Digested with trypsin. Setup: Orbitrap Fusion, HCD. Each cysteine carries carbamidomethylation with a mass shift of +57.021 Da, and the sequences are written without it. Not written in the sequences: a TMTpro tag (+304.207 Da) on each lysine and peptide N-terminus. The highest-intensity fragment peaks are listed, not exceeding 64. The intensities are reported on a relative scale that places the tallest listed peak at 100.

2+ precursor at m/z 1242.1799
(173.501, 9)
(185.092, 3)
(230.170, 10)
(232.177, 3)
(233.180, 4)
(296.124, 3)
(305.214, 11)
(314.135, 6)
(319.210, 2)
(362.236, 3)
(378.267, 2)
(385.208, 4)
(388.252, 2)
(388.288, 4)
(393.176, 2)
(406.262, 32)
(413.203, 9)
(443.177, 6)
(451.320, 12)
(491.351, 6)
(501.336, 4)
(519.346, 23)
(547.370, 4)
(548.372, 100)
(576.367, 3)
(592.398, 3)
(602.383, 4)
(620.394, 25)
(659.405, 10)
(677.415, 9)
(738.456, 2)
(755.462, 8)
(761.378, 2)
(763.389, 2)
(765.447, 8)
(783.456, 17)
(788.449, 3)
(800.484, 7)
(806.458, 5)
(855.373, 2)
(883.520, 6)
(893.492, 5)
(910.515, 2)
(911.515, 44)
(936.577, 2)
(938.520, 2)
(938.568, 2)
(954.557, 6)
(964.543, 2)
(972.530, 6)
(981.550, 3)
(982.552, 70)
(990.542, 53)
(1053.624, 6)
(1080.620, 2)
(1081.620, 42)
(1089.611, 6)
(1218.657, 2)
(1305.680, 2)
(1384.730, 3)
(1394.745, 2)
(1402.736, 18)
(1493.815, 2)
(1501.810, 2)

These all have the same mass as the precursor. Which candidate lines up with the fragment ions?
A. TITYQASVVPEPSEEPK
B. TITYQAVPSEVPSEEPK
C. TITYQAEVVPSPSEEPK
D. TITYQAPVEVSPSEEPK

Result: B, TITYQAVPSEVPSEEPK. b and y ions matched in the spectrum: 14 for A, 20 for B, 14 for C and 15 for D.

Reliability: 99%
Interpreted peaks:
ion	m/z
y2	548.372
b6	982.552
y6	990.542
b5	911.515
b7	1081.620
b1	406.262
b3	620.394
b2	519.346
y10	1402.736
b4	783.456
y1	451.320
intact tag	305.214
y3-H2O	659.405
y3	677.415
internal VPSE	413.203
b4-H2O	765.447
a4	755.462
a6	954.557
internal PSE	314.135
a7	1053.624
a5	883.520
a2	491.351
y7	1089.611
y6-H2O	972.530
internal PSEE	443.177
y5	893.492
y4	806.458
b3-H2O	602.383
b2-H2O	501.336
y10-H2O	1384.730
internal PSE-H2O	296.124
internal PS	185.092
y4-H2O	788.449
a3	592.398
b10	1394.745
y9	1305.680
y11	1501.810
internal TYQ	393.176
y8	1218.657
b6-H2O	964.543
b11	1493.815
a1	378.267